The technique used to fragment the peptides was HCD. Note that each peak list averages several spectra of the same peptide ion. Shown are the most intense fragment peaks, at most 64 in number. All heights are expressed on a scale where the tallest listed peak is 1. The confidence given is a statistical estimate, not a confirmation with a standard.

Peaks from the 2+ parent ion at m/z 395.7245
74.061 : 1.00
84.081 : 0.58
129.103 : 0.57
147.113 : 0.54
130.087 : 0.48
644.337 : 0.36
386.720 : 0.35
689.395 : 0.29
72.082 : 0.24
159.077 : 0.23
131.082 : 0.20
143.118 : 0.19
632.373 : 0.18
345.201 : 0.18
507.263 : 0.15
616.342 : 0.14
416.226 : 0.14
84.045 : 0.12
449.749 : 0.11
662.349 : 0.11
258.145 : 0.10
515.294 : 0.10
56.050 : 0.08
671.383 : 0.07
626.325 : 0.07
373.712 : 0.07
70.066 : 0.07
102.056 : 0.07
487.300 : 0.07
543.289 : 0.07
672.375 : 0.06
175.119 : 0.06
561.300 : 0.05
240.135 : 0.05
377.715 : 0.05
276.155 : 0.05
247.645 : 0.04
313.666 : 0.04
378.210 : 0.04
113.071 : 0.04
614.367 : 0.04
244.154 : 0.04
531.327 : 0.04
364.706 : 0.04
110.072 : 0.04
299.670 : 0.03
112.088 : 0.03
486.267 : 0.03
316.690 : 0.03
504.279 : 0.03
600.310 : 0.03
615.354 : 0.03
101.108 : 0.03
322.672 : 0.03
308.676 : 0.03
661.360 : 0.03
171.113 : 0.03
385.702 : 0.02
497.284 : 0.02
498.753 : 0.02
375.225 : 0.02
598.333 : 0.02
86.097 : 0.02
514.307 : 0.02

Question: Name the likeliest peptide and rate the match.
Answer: TGTRVEK
ID confidence: 99%

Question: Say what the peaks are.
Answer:
mz,ion
147.113,y1
276.155,y2
375.225,y3
531.327,y4
632.373,y5
316.690,y5(2+)
689.395,y6
345.201,y6(2+)
159.077,b2
416.226,b4
515.294,b5
644.337,b6
322.672,b6(2+)
129.103,y1-18
130.087,y1-17
258.145,y2-18
614.367,y5-18
671.383,y6-18
497.284,b5-18
626.325,b6-18
313.666,b6-18(2+)
74.061,a1
131.082,a2
487.300,a5
616.342,a6
386.720,p-18(2+)
486.267,int(TRVE)
72.082,imm(V)
84.045,imm(E-18)
84.081,imm(K-17)
101.108,imm(K)
102.056,imm(E)
112.088,imm(R-17)
672.375,y6-18+i

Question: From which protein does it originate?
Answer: Elongation factor P (efp, P0A6N4), residues 48 to 54.

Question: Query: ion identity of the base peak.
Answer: The ion at m/z 74.061 is a1, corresponding to the first residue (T), charge 1+, minus CO.